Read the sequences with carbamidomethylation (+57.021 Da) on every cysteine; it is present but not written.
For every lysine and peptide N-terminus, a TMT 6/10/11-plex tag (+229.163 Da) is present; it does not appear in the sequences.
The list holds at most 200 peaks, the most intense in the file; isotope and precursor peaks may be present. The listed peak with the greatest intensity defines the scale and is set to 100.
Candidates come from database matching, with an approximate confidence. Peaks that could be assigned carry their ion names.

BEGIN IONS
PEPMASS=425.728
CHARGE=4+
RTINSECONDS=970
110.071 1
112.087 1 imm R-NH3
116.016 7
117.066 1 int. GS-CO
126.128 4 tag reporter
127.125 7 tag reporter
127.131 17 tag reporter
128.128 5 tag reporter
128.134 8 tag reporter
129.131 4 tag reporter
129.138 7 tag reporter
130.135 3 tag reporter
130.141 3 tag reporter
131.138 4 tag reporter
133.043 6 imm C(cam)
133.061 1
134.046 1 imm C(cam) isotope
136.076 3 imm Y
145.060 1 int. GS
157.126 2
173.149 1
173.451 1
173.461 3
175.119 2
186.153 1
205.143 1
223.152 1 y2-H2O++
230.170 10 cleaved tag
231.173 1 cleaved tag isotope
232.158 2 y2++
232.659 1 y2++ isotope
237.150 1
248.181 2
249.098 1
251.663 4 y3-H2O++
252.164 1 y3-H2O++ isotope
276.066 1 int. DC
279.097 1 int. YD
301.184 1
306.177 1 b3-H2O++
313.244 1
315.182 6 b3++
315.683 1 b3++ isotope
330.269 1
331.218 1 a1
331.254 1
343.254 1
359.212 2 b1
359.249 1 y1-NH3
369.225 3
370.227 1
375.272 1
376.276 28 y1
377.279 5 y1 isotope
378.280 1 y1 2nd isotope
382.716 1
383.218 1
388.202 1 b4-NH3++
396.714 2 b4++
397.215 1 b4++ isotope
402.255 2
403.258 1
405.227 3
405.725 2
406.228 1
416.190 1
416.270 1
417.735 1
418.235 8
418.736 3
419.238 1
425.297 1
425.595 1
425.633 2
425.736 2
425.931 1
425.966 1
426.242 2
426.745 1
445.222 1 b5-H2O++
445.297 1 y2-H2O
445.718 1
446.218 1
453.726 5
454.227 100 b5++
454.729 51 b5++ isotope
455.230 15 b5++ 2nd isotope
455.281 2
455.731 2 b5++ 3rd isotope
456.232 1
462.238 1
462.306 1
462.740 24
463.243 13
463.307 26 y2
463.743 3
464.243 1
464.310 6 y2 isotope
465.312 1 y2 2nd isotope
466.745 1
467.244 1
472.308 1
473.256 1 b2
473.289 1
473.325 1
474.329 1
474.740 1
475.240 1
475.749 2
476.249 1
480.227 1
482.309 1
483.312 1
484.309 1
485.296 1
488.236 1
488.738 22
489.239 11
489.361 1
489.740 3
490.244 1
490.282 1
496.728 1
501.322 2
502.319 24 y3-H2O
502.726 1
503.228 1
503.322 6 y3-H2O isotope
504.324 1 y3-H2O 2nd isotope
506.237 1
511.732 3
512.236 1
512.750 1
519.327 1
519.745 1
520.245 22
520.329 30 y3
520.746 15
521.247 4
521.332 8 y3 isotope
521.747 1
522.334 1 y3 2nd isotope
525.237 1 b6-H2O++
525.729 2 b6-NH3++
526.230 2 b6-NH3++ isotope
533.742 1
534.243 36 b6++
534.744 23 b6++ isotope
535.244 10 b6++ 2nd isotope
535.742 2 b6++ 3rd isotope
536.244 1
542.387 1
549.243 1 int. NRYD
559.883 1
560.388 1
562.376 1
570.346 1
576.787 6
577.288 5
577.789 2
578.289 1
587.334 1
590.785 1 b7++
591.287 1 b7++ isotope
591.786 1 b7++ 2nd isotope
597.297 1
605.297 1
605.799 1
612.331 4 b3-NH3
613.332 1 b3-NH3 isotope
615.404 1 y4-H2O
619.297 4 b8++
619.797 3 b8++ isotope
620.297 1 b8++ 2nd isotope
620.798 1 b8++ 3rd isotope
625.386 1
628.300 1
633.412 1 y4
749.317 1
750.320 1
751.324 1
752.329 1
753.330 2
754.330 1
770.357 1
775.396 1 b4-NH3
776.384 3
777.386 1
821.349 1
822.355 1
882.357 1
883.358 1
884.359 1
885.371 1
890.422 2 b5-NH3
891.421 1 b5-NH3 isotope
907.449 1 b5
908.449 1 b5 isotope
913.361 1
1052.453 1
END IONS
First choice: ENRYDCLGSK, probability 99%
Modifications: only the fixed ones | Molecular formula: C66[13C]8H120N18[15N]2O23S | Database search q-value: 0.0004 | Protein's organism: Homo sapiens | Neutral mass: 1698.883 Da | Order taken from the database: none

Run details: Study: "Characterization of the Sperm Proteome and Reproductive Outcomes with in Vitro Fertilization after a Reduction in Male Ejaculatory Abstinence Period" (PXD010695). Sample from Homo sapiens. Conditions of this sample: material: sperm from semen; clinical group: normal. Proteins were cut into peptides with trypsin. Measured on Orbitrap Fusion (HCD).